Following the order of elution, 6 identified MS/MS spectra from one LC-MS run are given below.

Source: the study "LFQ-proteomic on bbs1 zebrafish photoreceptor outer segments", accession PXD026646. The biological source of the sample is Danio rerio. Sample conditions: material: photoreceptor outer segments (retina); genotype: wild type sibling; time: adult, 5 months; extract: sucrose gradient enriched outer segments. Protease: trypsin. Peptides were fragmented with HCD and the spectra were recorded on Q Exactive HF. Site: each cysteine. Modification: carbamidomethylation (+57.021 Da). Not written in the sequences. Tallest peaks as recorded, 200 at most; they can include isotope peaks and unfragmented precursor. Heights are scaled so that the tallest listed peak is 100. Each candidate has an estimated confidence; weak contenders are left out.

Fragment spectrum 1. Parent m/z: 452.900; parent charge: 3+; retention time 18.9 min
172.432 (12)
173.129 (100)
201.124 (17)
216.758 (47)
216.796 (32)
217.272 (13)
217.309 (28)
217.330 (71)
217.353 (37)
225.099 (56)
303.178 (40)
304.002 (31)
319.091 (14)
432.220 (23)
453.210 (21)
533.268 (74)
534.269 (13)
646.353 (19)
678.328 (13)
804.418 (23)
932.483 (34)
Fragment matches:
mz,ion
303.178,y2+
432.220,y3+
533.268,y4+
646.353,y5+
804.418,y7+
932.483,y8+
201.124,b2+
173.129,a2+
225.099,SH internal
534.269,y4+ isotope
Proposed peptide: TVSHQASLTEQR (0.99)
Modifications: none
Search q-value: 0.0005

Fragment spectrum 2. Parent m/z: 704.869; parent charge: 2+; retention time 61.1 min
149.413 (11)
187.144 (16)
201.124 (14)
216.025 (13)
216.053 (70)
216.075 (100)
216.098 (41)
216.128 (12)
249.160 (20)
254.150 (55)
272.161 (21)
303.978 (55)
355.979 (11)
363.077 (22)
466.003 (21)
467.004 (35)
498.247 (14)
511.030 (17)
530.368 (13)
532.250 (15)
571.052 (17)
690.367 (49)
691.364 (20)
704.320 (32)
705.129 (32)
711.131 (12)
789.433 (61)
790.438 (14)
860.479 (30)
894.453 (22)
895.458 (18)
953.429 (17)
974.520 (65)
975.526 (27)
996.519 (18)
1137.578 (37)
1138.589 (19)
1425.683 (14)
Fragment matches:
mz,ion
690.367,y6+
789.433,y7+
860.479,y8+
974.520,y9+
1137.578,y10+
272.161,b3+
254.150,b3-H2O+
790.438,y7+ isotope
975.526,y9+ isotope
1138.589,y10+ isotope
Proposed peptide: ASLYNAVTVEDVK (0.90)
Modifications: none
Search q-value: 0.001

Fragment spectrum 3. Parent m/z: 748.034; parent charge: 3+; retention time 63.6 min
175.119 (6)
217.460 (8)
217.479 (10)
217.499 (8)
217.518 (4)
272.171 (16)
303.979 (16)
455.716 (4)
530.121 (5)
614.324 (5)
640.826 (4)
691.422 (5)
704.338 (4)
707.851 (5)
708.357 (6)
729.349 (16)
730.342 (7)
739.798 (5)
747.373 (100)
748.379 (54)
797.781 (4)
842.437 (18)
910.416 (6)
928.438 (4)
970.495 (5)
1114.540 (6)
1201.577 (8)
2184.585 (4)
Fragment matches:
mz,ion
175.119,y1+
272.171,y2+
614.324,y5+
729.349,y6+
842.437,y7+
970.495,y8+
1114.540,y10+
1201.577,y11+
928.438,b8+
910.416,b8-H2O+
455.716,b8-H2O++
Proposed peptide: NLHQSNFSLSGSQIDDNIPR (0.90)
Modifications: none
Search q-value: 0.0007

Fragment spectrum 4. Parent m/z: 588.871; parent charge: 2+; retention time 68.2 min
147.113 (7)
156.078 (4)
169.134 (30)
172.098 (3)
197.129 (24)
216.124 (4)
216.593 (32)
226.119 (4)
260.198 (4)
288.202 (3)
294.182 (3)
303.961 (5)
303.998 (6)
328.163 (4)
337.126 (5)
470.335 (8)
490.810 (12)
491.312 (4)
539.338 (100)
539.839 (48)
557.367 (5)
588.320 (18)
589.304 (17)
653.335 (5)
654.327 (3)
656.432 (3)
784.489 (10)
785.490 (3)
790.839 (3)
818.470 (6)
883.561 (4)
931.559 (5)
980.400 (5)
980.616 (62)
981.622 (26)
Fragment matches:
mz,ion
147.113,y1+
260.198,y2+
470.335,y4+
557.367,y5+
656.432,y6+
784.489,y7+
883.561,y8+
980.616,y9+
490.810,y9++
539.338,y10++
197.129,b2+
294.182,b3+
169.134,a2+
491.312,y9++ isotope
539.839,y10++ isotope
785.490,y7+ isotope
981.622,y9+ isotope
Proposed peptide: VPPVQVSPLIK (0.99)
Modifications: none
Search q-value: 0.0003

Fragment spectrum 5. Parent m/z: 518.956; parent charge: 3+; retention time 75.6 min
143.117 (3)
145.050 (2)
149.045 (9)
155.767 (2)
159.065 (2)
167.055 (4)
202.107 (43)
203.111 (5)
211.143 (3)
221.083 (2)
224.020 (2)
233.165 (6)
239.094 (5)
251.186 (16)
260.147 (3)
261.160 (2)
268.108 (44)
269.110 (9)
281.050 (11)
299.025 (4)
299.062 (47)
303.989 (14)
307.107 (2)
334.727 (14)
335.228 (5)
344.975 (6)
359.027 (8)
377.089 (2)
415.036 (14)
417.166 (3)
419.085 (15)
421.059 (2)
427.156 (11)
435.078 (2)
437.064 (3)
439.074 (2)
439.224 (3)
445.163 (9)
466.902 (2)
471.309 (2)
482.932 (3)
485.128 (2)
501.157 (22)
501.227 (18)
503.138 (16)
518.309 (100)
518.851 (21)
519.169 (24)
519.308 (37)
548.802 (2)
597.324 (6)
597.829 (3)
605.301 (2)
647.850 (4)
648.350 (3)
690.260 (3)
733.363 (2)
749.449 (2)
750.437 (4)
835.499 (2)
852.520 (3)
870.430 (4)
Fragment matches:
mz,ion
733.363,y6+
870.430,y7+
548.802,y9++
597.324,y10++
647.850,y11++
261.160,b2+
233.165,a2+
597.829,y10++ isotope
648.350,y11++ isotope
Proposed peptide: IFTPLLHQIESEK (0.90)
Modifications: none
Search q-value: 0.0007

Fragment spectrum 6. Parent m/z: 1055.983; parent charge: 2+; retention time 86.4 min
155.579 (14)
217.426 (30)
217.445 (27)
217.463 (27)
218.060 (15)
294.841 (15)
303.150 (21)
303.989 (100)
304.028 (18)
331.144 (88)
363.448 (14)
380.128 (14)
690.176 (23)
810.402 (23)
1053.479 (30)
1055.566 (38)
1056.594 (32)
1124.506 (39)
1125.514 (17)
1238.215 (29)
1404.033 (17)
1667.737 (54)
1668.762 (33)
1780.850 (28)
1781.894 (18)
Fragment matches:
mz,ion
810.402,y6+
1053.479,y8+
1124.506,y9+
1667.737,y14+
1780.850,y15+
218.060,b2+
331.144,b3+
303.150,a3+
1125.514,y9+ isotope
Proposed peptide: CGILGEDELANETEELYR (0.90)
Modifications: only the fixed ones
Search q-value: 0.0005